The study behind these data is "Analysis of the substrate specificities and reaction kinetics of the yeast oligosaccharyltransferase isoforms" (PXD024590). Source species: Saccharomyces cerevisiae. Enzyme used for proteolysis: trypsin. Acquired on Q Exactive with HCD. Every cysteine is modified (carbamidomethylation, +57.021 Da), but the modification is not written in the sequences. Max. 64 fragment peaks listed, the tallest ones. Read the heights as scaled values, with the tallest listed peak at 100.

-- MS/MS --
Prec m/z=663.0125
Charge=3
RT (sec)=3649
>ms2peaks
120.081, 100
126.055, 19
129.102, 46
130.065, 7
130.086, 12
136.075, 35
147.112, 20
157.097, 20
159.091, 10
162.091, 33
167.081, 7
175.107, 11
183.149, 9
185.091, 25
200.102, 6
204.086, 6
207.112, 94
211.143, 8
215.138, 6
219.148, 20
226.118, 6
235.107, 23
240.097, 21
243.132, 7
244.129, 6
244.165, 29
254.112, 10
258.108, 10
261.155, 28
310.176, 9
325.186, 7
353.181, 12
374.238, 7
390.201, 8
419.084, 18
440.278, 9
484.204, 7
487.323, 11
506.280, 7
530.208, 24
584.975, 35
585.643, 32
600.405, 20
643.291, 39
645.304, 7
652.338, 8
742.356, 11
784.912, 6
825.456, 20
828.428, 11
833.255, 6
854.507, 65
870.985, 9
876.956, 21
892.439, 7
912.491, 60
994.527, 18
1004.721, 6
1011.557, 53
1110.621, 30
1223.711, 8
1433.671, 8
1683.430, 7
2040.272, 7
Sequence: FSPSSEELVVSSNHLLNK
Confidence: 0.99
PTMs: none | Chemical formula: C87H139N23O30 | Theoretical neutral mass: 1986.0058 Da | Mass error: +5.0 ppm | Matched intensity: 62% | Backbone bonds with an ion: 12 of 17 | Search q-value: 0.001 | Protein's organism: Saccharomyces cerevisiae | Precursor neutral mass: 1986.016 Da | Order not shown by the fragments: F1-S2, S5-E7, S12-H14
What each peak is: 147.112 (y1); 261.155 (y2); 374.238 (y3); 487.323 (y4); 244.165 (y4++); 825.456 (y7); 912.491 (y8); 1011.557 (y9); 506.280 (y9++); 1110.621 (y10); 1223.711 (y11); 784.912 (y14++); 828.428 (y15++); 876.956 (y16++); 584.975 (y16+++); 235.107 (b2); 129.102 (y1-H2O); 130.086 (y1-NH3); 244.129 (y2-NH3); 994.527 (y9-NH3); 207.112 (a2); 157.097 (int. SP-CO); 167.081 (int. SP-H2O); 185.091 (int. SP); 215.138 (int. EL-CO); 243.132 (int. EL); 530.208 (int. PSSEE); 643.291 (int. PSSEEL); 120.081 (imm. F)